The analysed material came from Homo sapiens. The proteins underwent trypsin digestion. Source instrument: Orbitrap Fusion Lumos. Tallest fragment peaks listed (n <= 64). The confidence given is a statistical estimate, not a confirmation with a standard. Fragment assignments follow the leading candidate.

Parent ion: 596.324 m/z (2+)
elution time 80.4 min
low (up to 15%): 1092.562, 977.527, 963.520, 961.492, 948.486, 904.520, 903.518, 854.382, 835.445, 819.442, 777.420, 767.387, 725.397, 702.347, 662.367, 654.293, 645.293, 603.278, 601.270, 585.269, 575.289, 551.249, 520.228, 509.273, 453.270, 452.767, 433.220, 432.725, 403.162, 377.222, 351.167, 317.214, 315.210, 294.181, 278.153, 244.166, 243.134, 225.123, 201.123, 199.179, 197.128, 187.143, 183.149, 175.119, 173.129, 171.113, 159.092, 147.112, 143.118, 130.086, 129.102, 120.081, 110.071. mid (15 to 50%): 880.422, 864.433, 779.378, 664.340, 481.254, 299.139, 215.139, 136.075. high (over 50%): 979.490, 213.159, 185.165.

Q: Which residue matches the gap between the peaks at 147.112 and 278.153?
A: Subtraction gives 131.041, which matches the residue mass of methionine (M) (131.040).

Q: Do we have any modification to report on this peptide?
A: No, nothing to report.

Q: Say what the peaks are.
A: 129.102 is y1-H2O | 130.086 is y1-NH3 | 147.112 is y1 | 159.092 is imm W | 173.129 is int. VT-CO | 185.165 is a2 | 201.123 is int. VT | 213.159 is b2 | 278.153 is y2 | 377.222 is y3 | 403.162 is int. DTW | 779.378 is y6 | 880.422 is y7 | 979.490 is y8

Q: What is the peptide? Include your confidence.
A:
* VIVTDTWVMK, probability 0.99

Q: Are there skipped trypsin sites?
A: Zero.

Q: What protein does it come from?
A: E3 ubiquitin-protein ligase TM129 (TMEM129, A0AVI4), residues 164 to 173.